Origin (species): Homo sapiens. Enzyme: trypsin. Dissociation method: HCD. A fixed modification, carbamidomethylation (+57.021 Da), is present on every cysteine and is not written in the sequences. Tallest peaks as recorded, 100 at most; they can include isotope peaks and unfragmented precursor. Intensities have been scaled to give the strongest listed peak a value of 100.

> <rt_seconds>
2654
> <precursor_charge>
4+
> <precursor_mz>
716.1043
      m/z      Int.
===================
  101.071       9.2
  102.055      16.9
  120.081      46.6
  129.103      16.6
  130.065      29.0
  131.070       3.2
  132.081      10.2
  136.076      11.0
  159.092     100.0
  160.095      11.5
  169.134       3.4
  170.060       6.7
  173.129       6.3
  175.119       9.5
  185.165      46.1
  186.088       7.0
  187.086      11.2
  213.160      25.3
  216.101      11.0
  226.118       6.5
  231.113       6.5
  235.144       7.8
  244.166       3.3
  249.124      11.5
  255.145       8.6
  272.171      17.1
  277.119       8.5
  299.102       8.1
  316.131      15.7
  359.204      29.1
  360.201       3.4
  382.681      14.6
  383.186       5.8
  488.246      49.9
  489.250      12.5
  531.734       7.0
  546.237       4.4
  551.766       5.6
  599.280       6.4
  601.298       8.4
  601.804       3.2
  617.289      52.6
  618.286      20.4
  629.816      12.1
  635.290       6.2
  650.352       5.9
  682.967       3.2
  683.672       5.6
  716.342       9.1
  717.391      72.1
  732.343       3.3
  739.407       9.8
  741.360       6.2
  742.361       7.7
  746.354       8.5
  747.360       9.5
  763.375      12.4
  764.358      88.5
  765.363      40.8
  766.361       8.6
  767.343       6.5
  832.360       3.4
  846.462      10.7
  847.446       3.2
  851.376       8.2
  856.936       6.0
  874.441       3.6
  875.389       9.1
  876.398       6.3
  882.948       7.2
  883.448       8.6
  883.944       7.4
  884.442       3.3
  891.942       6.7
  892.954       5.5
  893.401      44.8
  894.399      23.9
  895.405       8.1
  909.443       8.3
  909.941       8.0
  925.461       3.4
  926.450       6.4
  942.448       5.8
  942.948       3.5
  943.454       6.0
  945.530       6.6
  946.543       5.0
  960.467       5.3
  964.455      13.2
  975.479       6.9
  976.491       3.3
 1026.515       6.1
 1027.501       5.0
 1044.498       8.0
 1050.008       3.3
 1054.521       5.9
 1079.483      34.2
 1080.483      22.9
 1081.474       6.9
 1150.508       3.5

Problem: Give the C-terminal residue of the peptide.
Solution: R = arginine.

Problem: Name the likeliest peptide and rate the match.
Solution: VLSNTGWGQTPVKQNTAWEFEESPR
Estimated probability: 99%

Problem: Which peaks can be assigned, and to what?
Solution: 101.071 [imm(Q)], 102.055 [imm(E)], 120.081 [imm(F)], 159.092 [imm(W)], 160.095 [imm(W)+i], 175.119 [y1], 185.165 [a2], 186.088 [int. GQ], 213.160 [b2], 249.124 [int. EF-CO], 255.145 [y2-NH3], 272.171 [y2], 277.119 [int. EF], 316.131 [int. WE], 359.204 [y3], 382.681 [y6²⁺], 383.186 [y6²⁺+i], 488.246 [y4], 489.250 [y4+i], 531.734 [y8-NH3²⁺], 599.280 [y5-H2O], 617.289 [y5], 741.360 [b7-NH3], 746.354 [y6-H2O], 764.358 [y6], 765.363 [y6+i], 766.361 [y6+2i], 847.446 [b16-H2O²⁺], 875.389 [y7-H2O], 876.398 [y7-H2O+i], 882.948 [b17-H2O²⁺], 883.448 [b17-NH3²⁺], 883.944 [b17-NH3²⁺+i], 884.442 [b17-NH3²⁺+2i], 893.401 [y7], 894.399 [y7+i], 895.405 [y7+2i], 909.443 [y15²⁺], 909.941 [y15²⁺+i], 925.461 [b9-H2O], 943.454 [b9], 1079.483 [y8], 1080.483 [y8+i], 1150.508 [y9]

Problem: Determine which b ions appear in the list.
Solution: b2 and b9.